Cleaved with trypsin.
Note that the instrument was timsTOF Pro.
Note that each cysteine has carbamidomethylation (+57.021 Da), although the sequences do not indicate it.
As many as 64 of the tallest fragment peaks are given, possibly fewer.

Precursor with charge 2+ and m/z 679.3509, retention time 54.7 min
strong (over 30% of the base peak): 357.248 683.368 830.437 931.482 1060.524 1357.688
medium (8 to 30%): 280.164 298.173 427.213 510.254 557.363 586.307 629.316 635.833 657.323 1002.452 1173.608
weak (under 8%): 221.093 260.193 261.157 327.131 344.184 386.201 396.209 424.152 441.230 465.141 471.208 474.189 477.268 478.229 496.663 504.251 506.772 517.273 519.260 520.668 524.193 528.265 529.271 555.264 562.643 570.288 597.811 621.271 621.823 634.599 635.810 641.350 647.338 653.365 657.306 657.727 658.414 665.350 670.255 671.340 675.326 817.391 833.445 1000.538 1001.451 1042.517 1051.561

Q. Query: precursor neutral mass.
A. 1356.687 Da, where the mass equals 2 times (m/z − 1.00728).

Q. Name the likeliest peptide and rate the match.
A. SPIETFPNDPIK
Match confidence: 99%
Next best: -

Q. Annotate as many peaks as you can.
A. 1060.524 = y9, 683.368 = y6, 1357.688 = p, 931.482 = y8, 830.437 = y7, 357.248 = y3, 427.213 = b4, 1173.608 = y10, 510.254 = b5-H2O, 635.833 = y11^2, 657.323 = b6-H2O, 298.173 = b3, 586.307 = y5, 280.164 = b3-H2O, 1042.517 = y9-H2O, 647.338 = a6, 528.265 = b5, 675.326 = b6, 441.230 = int. PIET, 665.350 = y6-H2O, 1001.451 = b9, 260.193 = y2

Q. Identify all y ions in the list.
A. y2, y3, y5, y6, y7, y8, y9, y10 and y11.

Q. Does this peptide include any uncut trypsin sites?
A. Zero missed sites.

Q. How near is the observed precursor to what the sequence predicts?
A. The theoretical value, m/z 679.3535, yields a relative error of -3.9 ppm.